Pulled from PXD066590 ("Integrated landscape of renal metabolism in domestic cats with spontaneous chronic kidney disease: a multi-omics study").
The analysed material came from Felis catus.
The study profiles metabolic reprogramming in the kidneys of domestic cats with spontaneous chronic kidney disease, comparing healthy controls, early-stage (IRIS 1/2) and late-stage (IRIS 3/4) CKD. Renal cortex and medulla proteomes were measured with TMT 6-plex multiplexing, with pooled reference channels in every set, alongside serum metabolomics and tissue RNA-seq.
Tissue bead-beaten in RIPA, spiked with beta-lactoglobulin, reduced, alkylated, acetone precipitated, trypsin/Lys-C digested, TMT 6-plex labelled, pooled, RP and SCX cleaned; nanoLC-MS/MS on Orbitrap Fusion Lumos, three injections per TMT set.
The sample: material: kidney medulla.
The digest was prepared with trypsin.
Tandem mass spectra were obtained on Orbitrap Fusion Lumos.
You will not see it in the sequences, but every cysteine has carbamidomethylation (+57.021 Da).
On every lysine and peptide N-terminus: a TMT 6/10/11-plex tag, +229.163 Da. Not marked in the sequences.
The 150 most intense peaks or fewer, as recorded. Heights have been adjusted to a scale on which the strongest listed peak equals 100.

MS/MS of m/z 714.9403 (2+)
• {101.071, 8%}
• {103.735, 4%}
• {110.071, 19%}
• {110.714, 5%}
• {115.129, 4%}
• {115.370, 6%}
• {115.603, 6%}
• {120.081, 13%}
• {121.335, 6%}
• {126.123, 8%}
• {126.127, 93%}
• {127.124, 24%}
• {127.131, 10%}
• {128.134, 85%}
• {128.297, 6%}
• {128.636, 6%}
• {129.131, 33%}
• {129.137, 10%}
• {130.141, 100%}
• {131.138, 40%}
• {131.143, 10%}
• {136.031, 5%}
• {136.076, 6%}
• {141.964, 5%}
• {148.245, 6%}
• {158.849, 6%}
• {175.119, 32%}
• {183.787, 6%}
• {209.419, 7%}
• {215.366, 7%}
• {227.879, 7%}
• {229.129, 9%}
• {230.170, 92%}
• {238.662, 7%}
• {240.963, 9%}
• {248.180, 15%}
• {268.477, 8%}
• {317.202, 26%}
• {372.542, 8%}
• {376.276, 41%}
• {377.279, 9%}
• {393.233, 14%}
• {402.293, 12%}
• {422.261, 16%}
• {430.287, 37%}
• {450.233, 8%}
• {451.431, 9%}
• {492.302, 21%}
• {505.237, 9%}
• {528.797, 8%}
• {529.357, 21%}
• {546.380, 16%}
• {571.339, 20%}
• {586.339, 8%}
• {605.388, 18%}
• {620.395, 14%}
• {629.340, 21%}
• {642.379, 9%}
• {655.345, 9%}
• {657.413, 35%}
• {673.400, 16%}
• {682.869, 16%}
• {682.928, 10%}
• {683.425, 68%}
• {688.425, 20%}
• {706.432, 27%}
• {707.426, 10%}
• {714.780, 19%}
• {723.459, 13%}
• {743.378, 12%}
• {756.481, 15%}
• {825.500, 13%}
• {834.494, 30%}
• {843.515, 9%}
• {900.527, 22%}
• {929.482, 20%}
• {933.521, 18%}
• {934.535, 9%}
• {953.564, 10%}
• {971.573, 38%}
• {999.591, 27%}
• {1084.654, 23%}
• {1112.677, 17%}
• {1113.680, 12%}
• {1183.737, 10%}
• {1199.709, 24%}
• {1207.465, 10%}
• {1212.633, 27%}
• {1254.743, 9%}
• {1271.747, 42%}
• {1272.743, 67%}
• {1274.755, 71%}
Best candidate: SLVQVSQIVAR [0.99]
Mods: only the fixed ones
Chemical formula: C60[13C]4H114N17[15N]O18
Calculated mass: 1427.8663 Da
Error: -0.2 ppm
Bonds covered: 10 of 10
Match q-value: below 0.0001
Precursor neutral mass: 1427.866 Da
Residues whose order the peaks leave open: none
Ions assigned:
101.071 → imm. Q
126.123 → reporter
126.127 → reporter
127.124 → reporter
127.131 → reporter
128.134 → reporter
129.131 → reporter
129.137 → reporter
130.141 → reporter
131.138 → reporter
131.143 → reporter
175.119 → y1
229.129 → y2-NH3
230.170 → tag ion
317.202 → b1
402.293 → a2
430.287 → b2
529.357 → b3
657.413 → b4
673.400 → y6
706.432 → p-NH3^2+
756.481 → b5
825.500 → b6-H2O
843.515 → b6
900.527 → y8
953.564 → b7-H2O
971.573 → b7
999.591 → y9
1084.654 → b8
1112.677 → y10
1113.680 → y10 isotope
1183.737 → b9